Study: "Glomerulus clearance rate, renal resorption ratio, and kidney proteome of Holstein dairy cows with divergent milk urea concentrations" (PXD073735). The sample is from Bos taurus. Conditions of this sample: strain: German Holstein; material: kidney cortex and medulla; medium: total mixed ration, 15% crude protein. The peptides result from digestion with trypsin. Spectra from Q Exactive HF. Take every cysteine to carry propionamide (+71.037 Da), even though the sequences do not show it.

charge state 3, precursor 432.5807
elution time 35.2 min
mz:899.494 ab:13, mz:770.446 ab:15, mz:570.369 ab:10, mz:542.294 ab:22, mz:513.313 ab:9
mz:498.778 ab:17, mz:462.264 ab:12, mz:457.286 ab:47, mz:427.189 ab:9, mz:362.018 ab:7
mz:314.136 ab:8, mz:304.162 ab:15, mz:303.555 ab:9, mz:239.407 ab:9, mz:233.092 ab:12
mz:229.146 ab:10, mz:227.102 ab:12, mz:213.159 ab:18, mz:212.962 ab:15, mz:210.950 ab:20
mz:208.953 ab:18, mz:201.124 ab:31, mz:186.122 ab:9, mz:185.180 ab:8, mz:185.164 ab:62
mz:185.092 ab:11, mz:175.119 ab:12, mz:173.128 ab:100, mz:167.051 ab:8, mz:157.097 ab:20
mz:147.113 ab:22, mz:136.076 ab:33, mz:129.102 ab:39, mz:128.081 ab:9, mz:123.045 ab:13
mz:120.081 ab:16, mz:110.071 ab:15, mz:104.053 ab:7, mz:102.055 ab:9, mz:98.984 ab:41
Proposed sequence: IVSPQ(deam)EALPGRK
Assignment confidence: 99%
Monoisotopic mass: 1294.7245 Da
Error: -3.3 ppm
Backbone bonds with an ion: 7 of 11
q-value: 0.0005
Protein's organism: Bos taurus
Order taken from the database: I1-V2, E6-A7, P9-R11
Peak assignments:
mz:899.494 ab:13 (y8), mz:770.446 ab:15 (y7), mz:570.369 ab:10 (y5), mz:542.294 ab:22 (y10(2+)), mz:513.313 ab:9 (unassigned)
mz:498.778 ab:17 (y9(2+)), mz:462.264 ab:12 (unassigned), mz:457.286 ab:47 (y4), mz:427.189 ab:9 (unassigned), mz:362.018 ab:7 (unassigned)
mz:314.136 ab:8 (int(SPQ(deam))), mz:304.162 ab:15 (unassigned), mz:303.555 ab:9 (unassigned), mz:239.407 ab:9 (unassigned), mz:233.092 ab:12 (unassigned)
mz:229.146 ab:10 (y4(2+)), mz:227.102 ab:12 (unassigned), mz:213.159 ab:18 (b2), mz:212.962 ab:15 (unassigned), mz:210.950 ab:20 (unassigned)
mz:208.953 ab:18 (unassigned), mz:201.124 ab:31 (unassigned), mz:186.122 ab:9 (unassigned), mz:185.180 ab:8 (unassigned), mz:185.164 ab:62 (a2)
mz:185.092 ab:11 (unassigned), mz:175.119 ab:12 (unassigned), mz:173.128 ab:100 (unassigned), mz:167.051 ab:8 (unassigned), mz:157.097 ab:20 (unassigned)
mz:147.113 ab:22 (y1), mz:136.076 ab:33 (unassigned), mz:129.102 ab:39 (y1-H2O), mz:128.081 ab:9 (unassigned), mz:123.045 ab:13 (unassigned)
mz:120.081 ab:16 (unassigned), mz:110.071 ab:15 (unassigned), mz:104.053 ab:7 (unassigned), mz:102.055 ab:9 (imm. E), mz:98.984 ab:41 (unassigned)